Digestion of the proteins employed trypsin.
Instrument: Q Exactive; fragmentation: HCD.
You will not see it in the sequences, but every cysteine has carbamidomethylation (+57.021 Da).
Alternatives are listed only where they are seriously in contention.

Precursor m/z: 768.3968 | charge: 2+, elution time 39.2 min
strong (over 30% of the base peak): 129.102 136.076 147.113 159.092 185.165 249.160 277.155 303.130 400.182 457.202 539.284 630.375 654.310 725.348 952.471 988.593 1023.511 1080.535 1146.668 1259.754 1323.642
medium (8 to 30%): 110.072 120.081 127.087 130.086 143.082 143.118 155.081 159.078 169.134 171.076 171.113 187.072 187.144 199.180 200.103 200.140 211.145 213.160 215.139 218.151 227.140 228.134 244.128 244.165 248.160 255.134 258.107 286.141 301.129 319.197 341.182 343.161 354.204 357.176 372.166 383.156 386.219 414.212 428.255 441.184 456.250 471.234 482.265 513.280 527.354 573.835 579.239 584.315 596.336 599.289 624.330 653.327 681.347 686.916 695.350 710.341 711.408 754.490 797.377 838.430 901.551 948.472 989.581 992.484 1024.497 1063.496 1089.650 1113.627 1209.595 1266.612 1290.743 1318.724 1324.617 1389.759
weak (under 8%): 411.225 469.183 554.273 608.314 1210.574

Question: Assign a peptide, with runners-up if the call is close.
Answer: VLGGWANIAN(deam)GYATK (prob. 98%)

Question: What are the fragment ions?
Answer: 129.102 [y(1)-H2O], 130.086 [y(1)-NH3], 136.076 [imm(Y)], 147.113 [y(1)], 159.092 [imm(W)], 185.165 [a(2)], 213.160 [b(2)], 228.134 [int(LGG)], 248.160 [y(2)], 301.129 [int(GGW)], 319.197 [y(3)], 357.176 [int(IAN(deam)G)], 372.166 [int(WAN)], 414.212 [int(LGGW)], 482.265 [y(4)], 513.280 [b(5)], 539.284 [y(5)], 584.315 [b(6)], 654.310 [y(6)], 710.341 [y(14)-NH3++], 725.348 [y(7)], 838.430 [y(8)], 952.471 [y(9)], 1023.511 [y(10)], 1209.595 [y(11)], 1266.612 [y(12)], 1323.642 [y(13)]

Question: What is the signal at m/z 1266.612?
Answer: Identity of m/z 1266.612: y(12) - the last 12 residues (GWANIANGYATK), charge 1+.

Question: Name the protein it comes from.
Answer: Aconitase domain protein (ANACAC_01202, B0MCB1, Anaerostipes caccae), residues 662 to 676.

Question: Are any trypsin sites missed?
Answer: Missed sites: 0.

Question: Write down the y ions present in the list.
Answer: y1, y2, y3, y4, y5, y6, y7, y8, y9, y10, y11, y12 and y13.